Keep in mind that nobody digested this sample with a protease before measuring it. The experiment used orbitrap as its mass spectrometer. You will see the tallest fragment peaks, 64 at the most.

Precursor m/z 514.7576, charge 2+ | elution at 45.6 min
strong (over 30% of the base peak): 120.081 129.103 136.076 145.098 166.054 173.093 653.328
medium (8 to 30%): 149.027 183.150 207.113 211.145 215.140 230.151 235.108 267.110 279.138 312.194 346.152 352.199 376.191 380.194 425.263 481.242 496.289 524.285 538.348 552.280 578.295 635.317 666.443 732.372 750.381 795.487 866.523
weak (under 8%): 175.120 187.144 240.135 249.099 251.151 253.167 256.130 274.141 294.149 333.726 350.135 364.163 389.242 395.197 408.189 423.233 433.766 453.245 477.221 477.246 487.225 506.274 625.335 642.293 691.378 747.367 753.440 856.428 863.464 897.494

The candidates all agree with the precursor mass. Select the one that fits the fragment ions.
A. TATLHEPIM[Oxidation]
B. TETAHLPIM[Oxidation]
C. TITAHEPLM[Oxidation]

Best fit: A

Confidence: 99%
Fragment ions:
* 145.10 = a2
* 166.05 = y1
* 173.09 = b2
* 653.33 = b6
* 481.24 = internal TLHE
* 376.19 = y3
* 352.20 = internal TLH
* 267.11 = internal HE
* 750.38 = b7
* 578.30 = y5-CH4SO
* 524.29 = b5
* 312.19 = y3-CH4SO
* 183.15 = internal PI-CO
* 635.32 = b6-H2O
* 496.29 = a5
* 732.37 = b7-H2O
* 279.14 = y2
* 380.19 = internal LHE
* 215.14 = y2-CH4SO
* 211.15 = internal PI
* 346.15 = internal HEP-H2O
* 274.14 = b3
* 249.10 = internal HE-H2O
* 506.27 = b5-H2O
* 625.34 = a6
* 251.15 = internal LH
* 477.25 = internal LHEP
* 863.46 = b8
* 256.13 = b3-H2O
* 423.23 = b8-H2O++
* 642.29 = y5
* 691.38 = y6-CH4SO
* 856.43 = y7
* 487.23 = y4-H2O
* 364.16 = internal HEP